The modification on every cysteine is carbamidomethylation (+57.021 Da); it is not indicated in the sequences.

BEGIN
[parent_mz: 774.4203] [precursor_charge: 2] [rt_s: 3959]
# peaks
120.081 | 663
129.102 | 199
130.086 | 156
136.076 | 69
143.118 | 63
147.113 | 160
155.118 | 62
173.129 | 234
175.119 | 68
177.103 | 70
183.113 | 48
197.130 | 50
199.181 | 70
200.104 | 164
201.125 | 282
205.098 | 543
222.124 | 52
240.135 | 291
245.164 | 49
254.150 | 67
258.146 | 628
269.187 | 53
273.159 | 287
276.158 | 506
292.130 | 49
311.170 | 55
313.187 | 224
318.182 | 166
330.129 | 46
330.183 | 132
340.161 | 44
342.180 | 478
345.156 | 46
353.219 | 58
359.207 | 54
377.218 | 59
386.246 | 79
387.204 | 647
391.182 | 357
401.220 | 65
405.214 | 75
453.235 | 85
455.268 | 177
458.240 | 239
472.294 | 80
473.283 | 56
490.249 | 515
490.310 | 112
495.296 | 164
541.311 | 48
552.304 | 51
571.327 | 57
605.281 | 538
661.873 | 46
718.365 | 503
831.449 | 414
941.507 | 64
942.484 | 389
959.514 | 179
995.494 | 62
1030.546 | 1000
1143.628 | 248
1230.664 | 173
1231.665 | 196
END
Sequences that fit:
1. FGLSIAQLIDVDEK | near certain
Theoretical neutral mass: 1546.8243 Da; Matched intensity: 73%; Neutral mass: 1546.826 Da; Order not shown by the fragments: F1-G2
Labelled peaks: 147.11 -> y1+ | 276.16 -> y2+ | 391.18 -> y3+ | 490.25 -> y4+ | 605.28 -> y5+ | 718.37 -> y6+ | 831.45 -> y7+ | 959.51 -> y8+ | 1030.55 -> y9+ | 1143.63 -> y10+ | 1230.66 -> y11+ | 205.10 -> b2+ | 318.18 -> b3+ | 405.21 -> b4+ | 129.10 -> y1-H2O+ | 130.09 -> y1-NH3+ | 258.15 -> y2-H2O+ | 942.48 -> y8-NH3+ | 387.20 -> b4-H2O+ | 571.33 -> b6-H2O+ | 177.10 -> a2+ | 377.22 -> a4+ | 173.13 -> internal LS-CO | 183.11 -> internal LS-H2O | 200.10 -> internal AQ | 201.13 -> internal LS | 313.19 -> internal IAQ | 330.13 -> internal DVD | 120.08 -> imm(F) | 1231.67 -> y11+ 13C

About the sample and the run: The sample is from Homo sapiens. Cleaved with trypsin. Peptide fragmentation: HCD.